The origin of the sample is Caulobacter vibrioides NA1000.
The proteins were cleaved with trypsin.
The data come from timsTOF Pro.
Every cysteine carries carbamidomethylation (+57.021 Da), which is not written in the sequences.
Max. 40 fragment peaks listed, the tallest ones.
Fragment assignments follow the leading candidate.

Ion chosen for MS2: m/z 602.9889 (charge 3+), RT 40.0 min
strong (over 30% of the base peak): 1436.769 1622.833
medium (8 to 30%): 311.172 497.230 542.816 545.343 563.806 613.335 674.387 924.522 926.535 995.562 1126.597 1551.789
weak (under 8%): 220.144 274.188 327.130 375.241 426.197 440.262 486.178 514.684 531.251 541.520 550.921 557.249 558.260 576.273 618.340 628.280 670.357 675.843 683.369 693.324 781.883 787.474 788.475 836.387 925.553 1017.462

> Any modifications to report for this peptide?
No modification to report.

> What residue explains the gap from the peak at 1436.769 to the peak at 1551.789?
The observed gap, 115.020, agrees with the residue mass of aspartate (D), 115.027.

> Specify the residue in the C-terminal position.
R (arginine).

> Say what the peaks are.
274.19 [y2 +VR], 375.24 [y3 +T], 545.34 [y5 +GL], 674.39 [y6 +E], 787.47 [y7 +L], 924.52 [y8 +H], 995.56 [y9 +A], 1126.60 [y10 +M], 563.81 [y10^2], 613.34 [y11^2 +V], 670.36 [y12^2 +N], 1436.77 [y13 +P], 1551.79 [y14 +D], 1622.83 [y15 +A], 311.17 [int. PNV], 327.13 [int. DPN], 426.20 [int. DPNV]

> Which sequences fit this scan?
ALADPNVMAHLEGLTVR
Match confidence: confident

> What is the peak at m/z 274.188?
The peak at m/z 274.188 is y2: the last 2 residues (VR), charge 1+.